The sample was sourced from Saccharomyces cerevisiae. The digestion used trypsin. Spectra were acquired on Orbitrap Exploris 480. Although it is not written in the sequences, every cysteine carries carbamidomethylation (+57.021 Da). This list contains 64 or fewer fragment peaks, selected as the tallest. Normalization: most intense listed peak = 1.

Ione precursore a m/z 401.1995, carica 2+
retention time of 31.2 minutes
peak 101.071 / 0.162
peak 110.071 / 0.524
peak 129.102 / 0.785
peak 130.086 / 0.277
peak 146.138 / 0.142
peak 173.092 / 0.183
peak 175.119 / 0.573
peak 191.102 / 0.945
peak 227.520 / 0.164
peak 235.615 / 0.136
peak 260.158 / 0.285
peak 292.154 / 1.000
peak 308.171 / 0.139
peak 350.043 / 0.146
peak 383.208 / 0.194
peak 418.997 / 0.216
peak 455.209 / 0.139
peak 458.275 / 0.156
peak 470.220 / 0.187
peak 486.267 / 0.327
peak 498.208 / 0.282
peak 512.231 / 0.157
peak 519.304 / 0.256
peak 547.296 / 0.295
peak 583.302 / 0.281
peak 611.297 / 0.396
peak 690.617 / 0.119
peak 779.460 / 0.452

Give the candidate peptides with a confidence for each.
#1 IGHM(+15.99)GVTA (confidence 0.98)

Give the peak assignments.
{"110.071": "H immonium", "173.092": "y2-H2O", "191.102": "y2", "308.171": "b3", "455.209": "b4", "512.231": "b5", "547.296": "b6-CH4SO", "583.302": "a6", "611.297": "b6"}

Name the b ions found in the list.
b3, b4, b5 and b6.

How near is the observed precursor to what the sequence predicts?
The error is -0.8 ppm relative to the theoretical m/z of 401.1998.

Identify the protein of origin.
Alanine--glyoxylate aminotransferase 1 (AGX1, P43567), residues 355 to 362.

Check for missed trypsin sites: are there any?
Missed cleavages: none.